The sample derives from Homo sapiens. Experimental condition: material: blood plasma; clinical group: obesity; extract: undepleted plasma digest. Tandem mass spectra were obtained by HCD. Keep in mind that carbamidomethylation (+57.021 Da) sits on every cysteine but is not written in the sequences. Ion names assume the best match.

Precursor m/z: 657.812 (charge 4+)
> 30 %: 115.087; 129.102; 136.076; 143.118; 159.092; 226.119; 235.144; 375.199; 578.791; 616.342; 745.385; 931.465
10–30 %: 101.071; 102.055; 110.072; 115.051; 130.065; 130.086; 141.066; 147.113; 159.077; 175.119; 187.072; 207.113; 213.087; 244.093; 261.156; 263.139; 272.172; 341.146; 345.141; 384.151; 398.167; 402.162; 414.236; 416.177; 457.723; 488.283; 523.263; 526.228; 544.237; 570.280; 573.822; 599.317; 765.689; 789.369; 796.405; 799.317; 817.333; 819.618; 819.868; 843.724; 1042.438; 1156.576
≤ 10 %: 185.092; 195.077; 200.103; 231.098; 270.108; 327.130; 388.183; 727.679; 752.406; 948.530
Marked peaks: 147.113 -> y1+ | 261.156 -> y2+ | 375.199 -> y3+ | 488.283 -> y4+ | 616.342 -> y5+ | 745.385 -> y6+ | 931.465 -> y7+ | 1156.576 -> y9+ | 578.791 -> y9++ | 129.102 -> y1-H2O+ | 130.086 -> y1-NH3+ | 599.317 -> y5-NH3+ | 457.723 -> y7-NH3++ | 570.280 -> y9-NH3++ | 244.093 -> GGE internal | 341.146 -> DPQ internal | 345.141 -> GGET internal | 388.183 -> TAQS internal | 402.162 -> QSAD internal | 101.071 -> immonium Q | 102.055 -> immonium E | 159.092 -> immonium W
Match: (+42.01)-DQLEKGGETAQSADPQWEQLNNK - medium / DQLEK(+42.01)GGETAQSADPQWEQLNNK - very low
Source protein: Heparin cofactor 2 (SERPIND1, P05546)
Measured neutral mass: 2627.219 Da